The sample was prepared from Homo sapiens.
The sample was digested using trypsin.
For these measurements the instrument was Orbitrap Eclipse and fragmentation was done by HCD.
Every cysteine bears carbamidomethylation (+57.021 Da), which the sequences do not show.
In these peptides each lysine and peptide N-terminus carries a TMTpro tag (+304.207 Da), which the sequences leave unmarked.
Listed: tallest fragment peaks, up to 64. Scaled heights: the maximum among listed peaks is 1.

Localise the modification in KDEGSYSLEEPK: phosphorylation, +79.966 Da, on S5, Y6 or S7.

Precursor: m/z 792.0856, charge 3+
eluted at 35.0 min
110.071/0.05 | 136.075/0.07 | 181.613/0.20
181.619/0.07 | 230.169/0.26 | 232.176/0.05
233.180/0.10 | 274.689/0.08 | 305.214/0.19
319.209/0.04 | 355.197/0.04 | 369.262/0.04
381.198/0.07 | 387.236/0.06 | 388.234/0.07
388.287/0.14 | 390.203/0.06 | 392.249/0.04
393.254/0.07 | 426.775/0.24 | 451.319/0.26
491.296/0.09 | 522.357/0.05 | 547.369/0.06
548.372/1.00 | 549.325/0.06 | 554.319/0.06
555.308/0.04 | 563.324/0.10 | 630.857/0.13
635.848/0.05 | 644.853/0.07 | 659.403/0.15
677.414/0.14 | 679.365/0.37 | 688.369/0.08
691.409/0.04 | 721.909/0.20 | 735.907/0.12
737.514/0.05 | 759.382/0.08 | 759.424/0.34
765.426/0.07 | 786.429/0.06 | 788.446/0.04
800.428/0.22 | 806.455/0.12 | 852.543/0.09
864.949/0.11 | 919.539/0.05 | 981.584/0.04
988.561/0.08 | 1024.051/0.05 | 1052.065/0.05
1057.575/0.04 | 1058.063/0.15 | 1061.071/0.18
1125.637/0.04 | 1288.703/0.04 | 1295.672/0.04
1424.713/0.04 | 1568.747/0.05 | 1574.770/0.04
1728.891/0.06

b6^2+ at 644.853 and b6 at 1288.703 will fit S7 but will not fit Y6. S7 fits b5^2+ at 563.324, b6^2+ at 644.853 and b6 at 1288.703; the alternative, S5, fails to. site: S7 | peptide: KDEGSYS[Phospho]LEEPK.

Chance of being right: 0.99
Fragment assignments:
Imm-Y 136.075
y2^2+ 274.689
tag ion 305.214
b1^2+ 369.262
b2^2+ 426.775
y1 451.319
b3^2+ 491.296
y2 548.372
b5-H2O^2+ 554.319
b5^2+ 563.324
b6-H2O^2+ 635.848
b6^2+ 644.853
y3-H2O 659.403
y3 677.414
b7-H3PO4^2+ 679.365
b8-H3PO4^2+ 735.907
b1 737.514
p-H3PO4^3+ 759.424
y4-H2O 788.446
b9-H3PO4^2+ 800.428
y4 806.455
b2 852.543
b10-H3PO4^2+ 864.949
y5 919.539
b3 981.584
y6-H3PO4 988.561
b5 1125.637
b6 1288.703
y9-H3PO4 1295.672
y10-H3PO4 1424.713
b10-H3PO4 1728.891